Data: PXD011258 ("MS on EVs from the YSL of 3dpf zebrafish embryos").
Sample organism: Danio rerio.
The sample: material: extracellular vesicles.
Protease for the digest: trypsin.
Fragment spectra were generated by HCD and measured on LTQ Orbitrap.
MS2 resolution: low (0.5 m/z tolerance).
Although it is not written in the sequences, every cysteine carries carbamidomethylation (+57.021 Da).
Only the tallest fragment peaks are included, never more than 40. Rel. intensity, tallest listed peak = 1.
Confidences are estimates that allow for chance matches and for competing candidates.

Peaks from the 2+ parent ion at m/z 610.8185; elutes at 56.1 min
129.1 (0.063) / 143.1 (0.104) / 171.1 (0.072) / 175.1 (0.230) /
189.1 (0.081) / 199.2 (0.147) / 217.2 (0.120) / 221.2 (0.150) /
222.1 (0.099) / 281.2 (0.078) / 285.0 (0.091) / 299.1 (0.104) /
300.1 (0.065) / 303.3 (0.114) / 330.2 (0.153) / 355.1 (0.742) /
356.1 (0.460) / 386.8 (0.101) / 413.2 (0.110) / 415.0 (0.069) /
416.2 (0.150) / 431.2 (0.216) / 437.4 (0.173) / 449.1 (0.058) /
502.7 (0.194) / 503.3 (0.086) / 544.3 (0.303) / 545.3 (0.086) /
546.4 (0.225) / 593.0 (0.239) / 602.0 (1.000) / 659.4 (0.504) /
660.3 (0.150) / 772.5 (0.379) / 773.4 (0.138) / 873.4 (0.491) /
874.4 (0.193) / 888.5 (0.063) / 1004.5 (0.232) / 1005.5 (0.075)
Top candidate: ESMTLDQLKR
Assignment confidence: confident
Calculated mass: 1219.6231 Da; Precursor mass error: -0.5 ppm; Bonds covered: 9 of 9; Source protein: Vitellogenin 7 precursor (vtg7, A3KMS4); Residues the ladder does not order: none
Peak annotations: {"175.1": "y1", "303.3": "y2", "416.2": "y3", "544.3": "y4", "659.4": "y5", "772.5": "y6", "386.8": "y6++", "873.4": "y7", "437.4": "y7++", "1004.5": "y8", "502.7": "y8++", "546.4": "y9++", "217.2": "b2", "449.1": "b4", "431.2": "b4-H2O", "189.1": "a2", "330.2": "b3-H2O or y5++", "602.0": "prec-H2O++", "545.3": "y4 M+1", "660.3": "y5 M+1", "773.4": "y6 M+1", "874.4": "y7 M+1", "1005.5": "y8 M+1"}